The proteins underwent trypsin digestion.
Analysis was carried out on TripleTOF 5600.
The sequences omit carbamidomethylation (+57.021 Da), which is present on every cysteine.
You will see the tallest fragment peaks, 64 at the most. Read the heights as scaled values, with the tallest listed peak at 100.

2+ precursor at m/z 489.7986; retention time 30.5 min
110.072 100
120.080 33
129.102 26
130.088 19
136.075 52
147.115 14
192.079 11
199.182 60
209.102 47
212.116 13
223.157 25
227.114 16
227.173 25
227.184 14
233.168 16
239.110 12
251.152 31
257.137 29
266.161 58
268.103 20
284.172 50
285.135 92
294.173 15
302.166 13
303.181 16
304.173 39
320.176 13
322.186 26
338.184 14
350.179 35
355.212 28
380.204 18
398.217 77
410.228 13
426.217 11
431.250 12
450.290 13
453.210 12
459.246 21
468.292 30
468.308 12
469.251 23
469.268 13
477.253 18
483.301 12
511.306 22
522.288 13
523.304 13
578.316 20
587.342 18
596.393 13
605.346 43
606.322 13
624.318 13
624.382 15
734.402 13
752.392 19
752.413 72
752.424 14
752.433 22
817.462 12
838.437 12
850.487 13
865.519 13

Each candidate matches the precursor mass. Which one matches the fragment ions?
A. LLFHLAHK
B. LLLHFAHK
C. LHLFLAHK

Candidate A. Tally of matched b and y ions: 11 for A, 8 for B and 8 for C.

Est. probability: 99%
What each peak is: 110.072 imm H | 120.080 imm F | 129.102 y1-H2O | 130.088 y1-NH3 | 147.115 y1 | 199.182 a2 | 227.173 b2 | 266.161 y2-H2O | 284.172 y2 | 303.181 y5²⁺ | 322.186 internal-HLA | 338.184 y3-NH3 | 355.212 y3 | 398.217 internal-LFH | 459.246 internal-HLAH | 468.292 y4 | 511.306 b4 | 596.393 a5 | 605.346 y5 | 624.382 b5 | 752.424 y6 | 865.519 y7